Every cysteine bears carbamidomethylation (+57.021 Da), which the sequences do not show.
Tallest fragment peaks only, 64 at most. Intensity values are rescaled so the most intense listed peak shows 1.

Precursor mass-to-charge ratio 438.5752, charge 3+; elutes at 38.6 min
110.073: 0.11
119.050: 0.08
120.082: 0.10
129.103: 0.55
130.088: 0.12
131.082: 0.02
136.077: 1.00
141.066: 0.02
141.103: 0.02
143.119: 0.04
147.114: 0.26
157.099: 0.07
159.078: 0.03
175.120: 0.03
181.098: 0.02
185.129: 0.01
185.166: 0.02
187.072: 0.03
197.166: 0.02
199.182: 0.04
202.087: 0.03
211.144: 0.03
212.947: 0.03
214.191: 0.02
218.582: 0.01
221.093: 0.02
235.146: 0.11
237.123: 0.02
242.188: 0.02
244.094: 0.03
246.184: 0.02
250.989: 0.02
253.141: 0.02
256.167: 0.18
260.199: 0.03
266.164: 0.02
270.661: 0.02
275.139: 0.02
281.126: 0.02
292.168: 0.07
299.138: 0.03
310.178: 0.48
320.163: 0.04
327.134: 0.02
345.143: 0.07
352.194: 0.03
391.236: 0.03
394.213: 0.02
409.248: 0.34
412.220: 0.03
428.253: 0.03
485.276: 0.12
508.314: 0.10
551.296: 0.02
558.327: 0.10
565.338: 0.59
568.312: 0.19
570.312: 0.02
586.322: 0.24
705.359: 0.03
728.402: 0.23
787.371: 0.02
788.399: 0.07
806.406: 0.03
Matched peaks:
mz,ion
129.103,y1-H2O
130.088,y1-NH3
131.082,internal GT-CO
136.077,immonium Y
141.066,internal GT-H2O
141.103,b3-H2O 2+
147.114,y1
157.099,internal GV
159.078,internal GT
187.072,internal GE
214.191,a2
221.093,internal YG
242.188,b2
244.094,internal GEG
256.167,internal GVV
292.168,y2-H2O
310.178,y2
320.163,internal YGV
345.143,internal GEGT
391.236,y3-H2O
409.248,y3
428.253,b4
485.276,b5
508.314,y4
558.327,a6
565.338,y5
568.312,b6-H2O
586.322,b6
728.402,y6
788.399,b8-H2O
806.406,b8
Likeliest peptide: KIGEGTYGVVYK [secure]
Chemical formula: C61H96N14O18
Monoisotopic mass: 1312.7027 Da
Precursor mass error: +0.8 ppm
Explained intensity: 82%
Cleavages seen: 9 of 11

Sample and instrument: Sample source (organism): Homo sapiens. Ion dissociation was performed by HCD.